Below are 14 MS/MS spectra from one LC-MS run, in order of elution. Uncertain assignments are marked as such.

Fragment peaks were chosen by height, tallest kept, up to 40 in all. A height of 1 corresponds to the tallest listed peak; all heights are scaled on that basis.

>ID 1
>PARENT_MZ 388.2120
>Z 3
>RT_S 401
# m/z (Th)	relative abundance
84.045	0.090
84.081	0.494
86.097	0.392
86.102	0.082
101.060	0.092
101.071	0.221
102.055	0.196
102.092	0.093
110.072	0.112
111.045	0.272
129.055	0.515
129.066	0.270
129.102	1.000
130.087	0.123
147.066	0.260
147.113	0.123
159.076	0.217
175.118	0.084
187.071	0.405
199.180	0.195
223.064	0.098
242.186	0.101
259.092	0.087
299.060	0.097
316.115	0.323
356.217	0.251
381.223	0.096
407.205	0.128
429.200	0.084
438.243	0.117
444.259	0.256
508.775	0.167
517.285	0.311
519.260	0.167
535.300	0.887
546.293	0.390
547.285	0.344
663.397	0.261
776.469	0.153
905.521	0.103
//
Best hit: AGEELKPGPHK
Conf.: very strong
Mass error: -0.0 ppm; Stretches of unproven order: P9-H10
Peak annotations: 84.045 = imm(E-H2O); 84.081 = imm(K-NH3); 86.097 = imm(L/I); 101.071 = a2; 102.055 = imm(E); 110.072 = imm(H); 129.066 = b2; 129.102 = y1-H2O; 130.087 = y1-NH3; 147.113 = y1; 316.115 = int(GEE); 381.223 = y3; 429.200 = int(GEEL); 438.243 = y4; 444.259 = y8-H2O(2+); 508.775 = y9-H2O(2+); 535.300 = y5; 546.293 = y10(2+); 663.397 = y6; 776.469 = y7; 905.521 = y8

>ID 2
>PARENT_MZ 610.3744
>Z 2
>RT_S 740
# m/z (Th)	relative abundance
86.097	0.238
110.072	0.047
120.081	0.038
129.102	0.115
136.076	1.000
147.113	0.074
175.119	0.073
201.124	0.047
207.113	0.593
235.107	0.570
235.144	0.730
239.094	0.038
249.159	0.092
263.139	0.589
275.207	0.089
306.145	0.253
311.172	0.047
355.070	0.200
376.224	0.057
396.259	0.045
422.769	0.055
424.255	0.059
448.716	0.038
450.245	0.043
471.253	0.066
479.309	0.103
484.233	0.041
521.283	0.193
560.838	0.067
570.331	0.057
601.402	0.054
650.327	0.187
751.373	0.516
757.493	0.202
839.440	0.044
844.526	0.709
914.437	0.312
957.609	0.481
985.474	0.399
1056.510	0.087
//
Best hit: VYISGVNLVKK
Conf.: very strong
Mass error: +0.5 ppm; Stretches of unproven order: G5-V6, N7-V9
Peak annotations: 86.097 = imm(L/I); 129.102 = y1-H2O; 136.076 = imm(Y); 147.113 = y1; 201.124 = int(IS); 235.144 = a2; 263.139 = b2; 275.207 = y2; 376.224 = b3; 422.769 = y8(2+); 479.309 = y9(2+); 560.838 = y10(2+); 601.402 = y5; 757.493 = y7; 844.526 = y8; 957.609 = y9

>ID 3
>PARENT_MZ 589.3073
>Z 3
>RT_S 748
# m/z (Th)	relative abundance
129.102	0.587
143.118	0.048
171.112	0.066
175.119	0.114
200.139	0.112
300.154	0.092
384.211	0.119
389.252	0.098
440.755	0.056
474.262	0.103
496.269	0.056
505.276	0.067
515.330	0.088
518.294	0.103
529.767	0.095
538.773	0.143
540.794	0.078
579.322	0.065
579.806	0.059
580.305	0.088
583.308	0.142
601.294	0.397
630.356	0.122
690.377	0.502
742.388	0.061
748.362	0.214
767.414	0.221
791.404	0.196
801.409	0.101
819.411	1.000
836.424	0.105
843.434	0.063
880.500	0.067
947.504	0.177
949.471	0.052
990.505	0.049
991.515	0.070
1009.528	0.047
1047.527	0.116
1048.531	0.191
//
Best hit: IRDTDFAKETAELTR
Conf.: very strong
Mass error: -0.3 ppm; Stretches of unproven order: I1-D5, T10-A11, L13-T14
Peak annotations: 175.119 = y1; 200.139 = int(AK); 389.252 = y3; 474.262 = y8(2+); 518.294 = y4; 529.767 = b9-H2O(2+); 538.773 = b9(2+); 601.294 = b5; 690.377 = y6; 748.362 = b6; 801.409 = y7-H2O; 947.504 = b8

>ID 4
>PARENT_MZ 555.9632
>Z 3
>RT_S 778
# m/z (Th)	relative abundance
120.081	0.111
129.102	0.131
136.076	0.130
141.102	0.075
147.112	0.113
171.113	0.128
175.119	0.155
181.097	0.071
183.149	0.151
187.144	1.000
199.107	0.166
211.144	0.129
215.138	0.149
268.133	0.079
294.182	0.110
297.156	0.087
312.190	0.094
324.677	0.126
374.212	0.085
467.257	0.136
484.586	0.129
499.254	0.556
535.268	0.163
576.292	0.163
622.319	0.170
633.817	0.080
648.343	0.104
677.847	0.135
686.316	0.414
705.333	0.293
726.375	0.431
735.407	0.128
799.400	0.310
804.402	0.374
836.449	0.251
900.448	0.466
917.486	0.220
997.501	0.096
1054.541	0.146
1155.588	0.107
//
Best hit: TIPAQTHLVEAMQAR
Conf.: very strong
Mass error: +0.6 ppm; Stretches of unproven order: T1-I2, A4-Q5, A11-M12, Q13-A14
Peak annotations: 175.119 = y1; 183.149 = int(IP-CO); 187.144 = a2; 211.144 = int(IP); 215.138 = b2; 294.182 = b3-H2O; 297.156 = int(PAQ); 312.190 = b3; 374.212 = y3; 484.586 = y13(3+); 576.292 = y5; 633.817 = y11-NH3(2+); 648.343 = int(PAQTHL); 677.847 = y12(2+); 705.333 = y6; 726.375 = y13(2+); 804.402 = y7; 917.486 = y8; 1054.541 = y9; 1155.588 = y10

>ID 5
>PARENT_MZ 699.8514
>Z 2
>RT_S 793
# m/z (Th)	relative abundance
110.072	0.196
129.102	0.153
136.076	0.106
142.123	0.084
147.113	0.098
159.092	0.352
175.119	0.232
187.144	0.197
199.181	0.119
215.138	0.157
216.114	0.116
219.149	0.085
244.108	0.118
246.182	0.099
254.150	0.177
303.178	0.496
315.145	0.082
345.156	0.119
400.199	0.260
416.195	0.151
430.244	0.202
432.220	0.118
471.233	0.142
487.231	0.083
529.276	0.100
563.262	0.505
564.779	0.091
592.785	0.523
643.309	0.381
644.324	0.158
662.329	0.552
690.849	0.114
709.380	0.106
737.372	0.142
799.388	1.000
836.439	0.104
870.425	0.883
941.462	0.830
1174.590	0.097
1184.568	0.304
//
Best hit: LTGWAAHVMEQR
Conf.: very strong
Mass error: +0.6 ppm; Stretches of unproven order: G3-W4
Peak annotations: 110.072 = imm(H); 159.092 = imm(W); 175.119 = y1; 187.144 = a2; 215.138 = b2; 216.114 = int(GW-CO); 244.108 = int(GW); 254.150 = b3-H2O; 303.178 = y2; 315.145 = int(GWA); 345.156 = int(TGW); 400.199 = y6(2+); 416.195 = int(TGWA); 432.220 = y3; 471.233 = y8(2+); 529.276 = b5; 563.262 = y4; 592.785 = y10(2+); 643.309 = y11(2+); 644.324 = y5-H2O; 662.329 = y5; 690.849 = prec-H2O(2+); 709.380 = a7; 737.372 = b7; 799.388 = y6; 836.439 = b8; 870.425 = y7; 941.462 = y8; 1184.568 = y10

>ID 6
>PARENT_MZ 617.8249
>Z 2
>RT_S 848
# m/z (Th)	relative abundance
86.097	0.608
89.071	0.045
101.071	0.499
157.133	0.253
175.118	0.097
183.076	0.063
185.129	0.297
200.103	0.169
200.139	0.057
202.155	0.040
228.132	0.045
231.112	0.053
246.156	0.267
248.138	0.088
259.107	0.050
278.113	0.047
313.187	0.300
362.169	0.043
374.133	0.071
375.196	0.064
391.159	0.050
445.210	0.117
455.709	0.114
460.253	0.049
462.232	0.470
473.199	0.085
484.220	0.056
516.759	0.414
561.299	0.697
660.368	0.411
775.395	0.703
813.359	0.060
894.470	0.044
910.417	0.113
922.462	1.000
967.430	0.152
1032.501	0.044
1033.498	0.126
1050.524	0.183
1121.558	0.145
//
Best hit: IAQFDVVSEAR
Conf.: very strong
Mass error: -0.1 ppm; Stretches of unproven order: none
Peak annotations: 86.097 = imm(L/I); 101.071 = imm(Q); 157.133 = a2; 175.118 = y1; 185.129 = b2; 200.103 = int(AQ); 246.156 = y2; 313.187 = b3; 362.169 = int(FDV); 375.196 = y3; 391.159 = int(QFD); 460.253 = b4; 462.232 = y4; 516.759 = y9-H2O(2+); 561.299 = y5; 660.368 = y6; 775.395 = y7; 922.462 = y8; 1032.501 = y9-H2O; 1033.498 = y9-NH3; 1050.524 = y9; 1121.558 = y10

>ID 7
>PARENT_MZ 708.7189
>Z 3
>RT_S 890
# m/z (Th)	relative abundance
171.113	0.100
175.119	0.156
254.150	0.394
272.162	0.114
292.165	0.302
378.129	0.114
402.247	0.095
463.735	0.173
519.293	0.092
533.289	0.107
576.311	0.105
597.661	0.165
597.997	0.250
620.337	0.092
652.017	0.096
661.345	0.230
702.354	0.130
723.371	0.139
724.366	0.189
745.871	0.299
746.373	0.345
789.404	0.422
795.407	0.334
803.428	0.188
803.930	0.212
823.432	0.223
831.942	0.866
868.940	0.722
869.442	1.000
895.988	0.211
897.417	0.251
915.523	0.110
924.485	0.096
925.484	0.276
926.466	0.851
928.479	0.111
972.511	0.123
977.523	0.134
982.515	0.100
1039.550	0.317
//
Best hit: VAYKGPIENIIHQQMGGLR
Conf.: very strong
Mass error: +1.8 ppm; Stretches of unproven order: V1-A2, P6-N9, G16-L18
Peak annotations: 171.113 = b2; 175.119 = y1; 292.165 = int(YK); 402.247 = y4; 463.735 = y8(2+); 519.293 = b5; 533.289 = y5; 597.661 = y16(3+); 597.997 = y16(3+) M+1; 652.017 = y17(3+); 661.345 = y6; 789.404 = y7; 803.428 = y14(2+); 803.930 = y14(2+) M+1; 823.432 = y15-NH3(2+); 831.942 = y15(2+); 895.988 = y16(2+); 926.466 = y8; 972.511 = b9; 977.523 = y17(2+); 1039.550 = y9

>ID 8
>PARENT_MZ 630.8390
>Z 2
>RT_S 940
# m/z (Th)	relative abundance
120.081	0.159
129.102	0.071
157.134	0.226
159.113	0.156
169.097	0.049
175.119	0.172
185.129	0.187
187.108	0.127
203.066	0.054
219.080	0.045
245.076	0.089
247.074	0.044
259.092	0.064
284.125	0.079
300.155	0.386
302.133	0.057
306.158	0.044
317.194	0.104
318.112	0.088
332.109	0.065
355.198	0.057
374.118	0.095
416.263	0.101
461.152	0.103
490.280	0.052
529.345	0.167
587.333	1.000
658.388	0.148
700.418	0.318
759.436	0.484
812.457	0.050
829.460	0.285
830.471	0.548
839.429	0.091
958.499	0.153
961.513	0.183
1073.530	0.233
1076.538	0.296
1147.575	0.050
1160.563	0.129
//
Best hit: LADMATELVAAR
Conf.: strong
Mass error: +7.2 ppm; Stretches of unproven order: none
Peak annotations: 157.134 = a2; 175.119 = y1; 185.129 = b2; 219.080 = int(DM-CO); 247.074 = int(DM); 284.125 = int(ATE-H2O); 300.155 = b3; 302.133 = int(ATE); 317.194 = y3; 318.112 = int(ADM); 416.263 = y4; 529.345 = y5; 658.388 = y6; 759.436 = y7; 812.457 = y8-H2O; 830.471 = y8; 961.513 = y9; 1076.538 = y10; 1147.575 = y11

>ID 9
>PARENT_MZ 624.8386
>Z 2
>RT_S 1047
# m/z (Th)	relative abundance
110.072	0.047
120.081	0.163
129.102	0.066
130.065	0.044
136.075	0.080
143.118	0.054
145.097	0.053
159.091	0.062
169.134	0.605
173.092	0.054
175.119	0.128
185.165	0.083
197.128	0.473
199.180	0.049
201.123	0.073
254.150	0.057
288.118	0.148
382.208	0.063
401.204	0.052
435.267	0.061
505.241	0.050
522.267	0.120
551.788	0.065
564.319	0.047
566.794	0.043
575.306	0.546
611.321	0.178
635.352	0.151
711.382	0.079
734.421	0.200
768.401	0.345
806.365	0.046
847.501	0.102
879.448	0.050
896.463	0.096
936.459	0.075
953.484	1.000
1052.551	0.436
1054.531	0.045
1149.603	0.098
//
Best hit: VPVGQGFELFR
Conf.: very strong
Mass error: -2.9 ppm; Stretches of unproven order: L9-F10
Peak annotations: 120.081 = imm(F); 169.134 = a2; 175.119 = y1; 197.128 = b2; 254.150 = int(PVG); 382.208 = int(PVGQ); 435.267 = y3; 564.319 = y4; 566.794 = y10-NH3(2+); 575.306 = y10(2+); 711.382 = y5; 768.401 = y6; 896.463 = y7; 936.459 = y8-NH3; 953.484 = y8; 1052.551 = y9; 1149.603 = y10

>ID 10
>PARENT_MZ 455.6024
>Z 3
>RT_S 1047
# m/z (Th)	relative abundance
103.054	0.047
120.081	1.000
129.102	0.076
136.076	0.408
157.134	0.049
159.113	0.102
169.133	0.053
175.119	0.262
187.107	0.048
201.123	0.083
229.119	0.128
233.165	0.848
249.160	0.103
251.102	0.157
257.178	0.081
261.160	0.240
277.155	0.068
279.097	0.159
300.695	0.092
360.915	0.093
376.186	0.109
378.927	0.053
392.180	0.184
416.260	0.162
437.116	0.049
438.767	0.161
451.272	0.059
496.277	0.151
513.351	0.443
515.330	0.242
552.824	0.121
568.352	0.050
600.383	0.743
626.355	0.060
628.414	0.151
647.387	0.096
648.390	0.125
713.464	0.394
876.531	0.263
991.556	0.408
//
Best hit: LFIDYLSPLKR
Conf.: very strong
Mass error: -0.7 ppm; Stretches of unproven order: P8-K10
Peak annotations: 120.081 = imm(F); 136.076 = imm(Y); 175.119 = y1; 201.123 = int(LS); 229.119 = int(ID); 233.165 = a2; 249.160 = int(YL-CO); 251.102 = int(DY-CO); 257.178 = y4(2+); 261.160 = b2; 277.155 = int(YL); 279.097 = int(DY); 300.695 = y5(2+); 376.186 = int(FID); 392.180 = int(IDY); 438.767 = y7(2+); 496.277 = y8(2+); 513.351 = y4; 552.824 = y9(2+); 600.383 = y5; 626.355 = y10(2+); 713.464 = y6; 876.531 = y7; 991.556 = y8

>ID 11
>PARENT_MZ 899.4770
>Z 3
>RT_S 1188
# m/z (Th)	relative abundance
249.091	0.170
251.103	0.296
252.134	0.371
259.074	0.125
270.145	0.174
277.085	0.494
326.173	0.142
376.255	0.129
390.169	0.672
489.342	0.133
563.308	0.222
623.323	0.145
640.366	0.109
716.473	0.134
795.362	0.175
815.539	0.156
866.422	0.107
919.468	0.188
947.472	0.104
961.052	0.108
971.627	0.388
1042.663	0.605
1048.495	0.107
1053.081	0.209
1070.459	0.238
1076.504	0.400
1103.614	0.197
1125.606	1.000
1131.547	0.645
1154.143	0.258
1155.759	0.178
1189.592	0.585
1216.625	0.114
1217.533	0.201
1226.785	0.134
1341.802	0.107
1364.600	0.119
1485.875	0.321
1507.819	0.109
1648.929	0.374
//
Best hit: LFDHFSTVELPATIPNEIFQHLK
Conf.: weak
Peak annotations: 252.134 = int(PAT-H2O); 270.145 = int(PAT); 563.308 = y9(2+); 919.468 = a8; 947.472 = b8; 1076.504 = b9; 1125.606 = y9; 1189.592 = b10; 1507.819 = y13

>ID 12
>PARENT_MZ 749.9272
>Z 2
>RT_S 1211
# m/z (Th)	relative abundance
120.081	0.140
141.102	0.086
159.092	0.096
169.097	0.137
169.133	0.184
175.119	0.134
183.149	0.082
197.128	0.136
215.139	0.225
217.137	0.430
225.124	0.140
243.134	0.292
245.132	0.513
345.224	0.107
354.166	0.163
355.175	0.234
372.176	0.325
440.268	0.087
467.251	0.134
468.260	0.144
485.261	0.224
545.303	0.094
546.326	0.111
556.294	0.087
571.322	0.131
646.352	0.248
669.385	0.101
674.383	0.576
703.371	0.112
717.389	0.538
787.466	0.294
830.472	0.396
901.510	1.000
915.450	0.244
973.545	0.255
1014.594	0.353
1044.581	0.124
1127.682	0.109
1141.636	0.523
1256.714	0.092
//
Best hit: EIELIAIATAEGIR
Conf.: very strong
Mass error: -0.3 ppm; Stretches of unproven order: E1-I2, A10-E11, G12-I13
Peak annotations: 175.119 = y1; 215.139 = a2; 225.124 = b2-H2O; 243.134 = b2; 345.224 = y3; 354.166 = b3-H2O; 372.176 = b3; 467.251 = b4-H2O; 485.261 = b4; 545.303 = y5; 646.352 = y6; 669.385 = b6; 717.389 = y7; 830.472 = y8; 901.510 = y9; 1014.594 = y10; 1127.682 = y11; 1256.714 = y12

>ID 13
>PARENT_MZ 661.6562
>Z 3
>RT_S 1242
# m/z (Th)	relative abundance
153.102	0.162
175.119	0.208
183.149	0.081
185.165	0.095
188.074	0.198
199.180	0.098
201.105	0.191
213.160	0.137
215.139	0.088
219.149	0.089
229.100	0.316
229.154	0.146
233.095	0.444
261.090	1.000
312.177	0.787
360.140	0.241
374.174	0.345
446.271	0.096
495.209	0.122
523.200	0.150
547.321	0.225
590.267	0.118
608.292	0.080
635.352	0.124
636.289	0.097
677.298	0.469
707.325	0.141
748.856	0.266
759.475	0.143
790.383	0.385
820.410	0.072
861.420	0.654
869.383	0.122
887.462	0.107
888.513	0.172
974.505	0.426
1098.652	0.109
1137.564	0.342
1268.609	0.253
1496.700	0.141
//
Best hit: MEILPMMYLALSYDHR
Conf.: very strong
Mass error: +0.2 ppm; Stretches of unproven order: M1-E2, P5-M6, Y13-D14
Peak annotations: 175.119 = y1; 201.105 = int(PM-CO); 229.100 = int(PM); 233.095 = a2; 261.090 = b2; 312.177 = y2; 360.140 = int(PMM); 374.174 = b3; 523.200 = int(PMMY); 590.267 = y4; 636.289 = int(PMMYL); 677.298 = y5; 707.325 = int(PMMYLA); 748.856 = y12(2+); 790.383 = y6; 861.420 = y7; 974.505 = y8; 1137.564 = y9; 1268.609 = y10; 1496.700 = y12

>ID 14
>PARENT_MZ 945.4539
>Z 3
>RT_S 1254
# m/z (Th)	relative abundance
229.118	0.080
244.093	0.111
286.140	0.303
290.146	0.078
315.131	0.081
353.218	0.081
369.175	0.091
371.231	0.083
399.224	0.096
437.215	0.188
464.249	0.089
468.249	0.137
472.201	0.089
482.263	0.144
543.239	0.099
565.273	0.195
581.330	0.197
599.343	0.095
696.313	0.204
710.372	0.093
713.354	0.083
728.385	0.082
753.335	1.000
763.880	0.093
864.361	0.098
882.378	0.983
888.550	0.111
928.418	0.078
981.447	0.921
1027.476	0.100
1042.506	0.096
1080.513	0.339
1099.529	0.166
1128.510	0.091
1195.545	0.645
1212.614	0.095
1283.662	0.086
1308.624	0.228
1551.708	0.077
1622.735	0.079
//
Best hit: EGVITVEEGQGLANELDVVEGMQFDR
Conf.: very strong
Mass error: -1.5 ppm; Stretches of unproven order: E1-V3, T5-V6, E8-Q10, N14-E15, D25-R26
Peak annotations: 229.118 = int(VE); 244.093 = int(NE); 286.140 = b3; 290.146 = y2; 315.131 = int(EGQ); 371.231 = a4; 399.224 = b4; 437.215 = y3; 472.201 = int(NELD); 482.263 = b5-H2O; 565.273 = y4; 581.330 = b6-H2O; 599.343 = b6; 696.313 = y5; 710.372 = b7-H2O; 728.385 = b7; 753.335 = y6; 864.361 = y7-H2O; 882.378 = y7; 981.447 = y8; 1042.506 = b10; 1080.513 = y9; 1099.529 = b11; 1195.545 = y10; 1212.614 = b12; 1283.662 = b13; 1308.624 = y11; 1551.708 = y13; 1622.735 = y14

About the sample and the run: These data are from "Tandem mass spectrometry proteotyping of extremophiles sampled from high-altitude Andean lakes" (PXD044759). Conditions of this sample: organism: unclassified Chromatiaceae bacterium; strain: isolate SS13; material: cells. Proteins were digested with trypsin. The data come from Q Exactive HF.